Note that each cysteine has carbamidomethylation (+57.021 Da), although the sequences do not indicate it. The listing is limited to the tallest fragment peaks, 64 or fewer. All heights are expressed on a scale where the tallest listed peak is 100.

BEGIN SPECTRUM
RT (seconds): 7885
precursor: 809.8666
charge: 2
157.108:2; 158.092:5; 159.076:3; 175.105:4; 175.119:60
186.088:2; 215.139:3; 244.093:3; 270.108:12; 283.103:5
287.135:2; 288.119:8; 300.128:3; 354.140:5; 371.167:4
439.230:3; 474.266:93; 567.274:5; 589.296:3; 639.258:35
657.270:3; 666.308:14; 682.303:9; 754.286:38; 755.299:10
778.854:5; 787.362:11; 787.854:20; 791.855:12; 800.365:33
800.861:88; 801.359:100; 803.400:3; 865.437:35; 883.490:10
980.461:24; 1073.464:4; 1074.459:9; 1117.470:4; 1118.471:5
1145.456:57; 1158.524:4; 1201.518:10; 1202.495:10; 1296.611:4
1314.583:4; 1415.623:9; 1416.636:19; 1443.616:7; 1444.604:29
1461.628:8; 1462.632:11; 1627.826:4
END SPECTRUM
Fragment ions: 175.119 -> y1 +R, 474.266 -> y4 +GLE, 589.296 -> y5 +D, 865.437 -> y7 +YL, 980.461 -> y8 +D, 1117.470 -> y9 +D[Cation:Na], 666.308 -> y11^2+ +IT, 159.076 -> b2 +GT, 288.119 -> b3 +E, 639.258 -> b6 +ITD[Cation:Na], 754.286 -> b7 +D, 1145.456 -> b10 +YLD, 1444.604 -> b13 +GLE, 157.108 -> y1-18, 158.092 -> y1-17, 287.135 -> y2-17, 1314.583 -> y11-17, 1443.616 -> y12-17, 270.108 -> b3-18, 800.861 -> precursor-18^2+, 215.139 -> internal IT, 801.359 -> precursor-18^2+ 13C, 1118.471 -> y9 13C
Peptide: GTEITDDYLDGLER + a sodium ion in place of a proton (+21.982 Da) (site open) (confidence 0.90)
Measured neutral mass: 1617.719 Da

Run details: The sample material stems from Pseudomonas aeruginosa PAO1. Sample details: material: cells; medium: M9 minimal medium; time: 16 h (mid-log phase). The proteins had been digested by trypsin. Spectra from Q Exactive.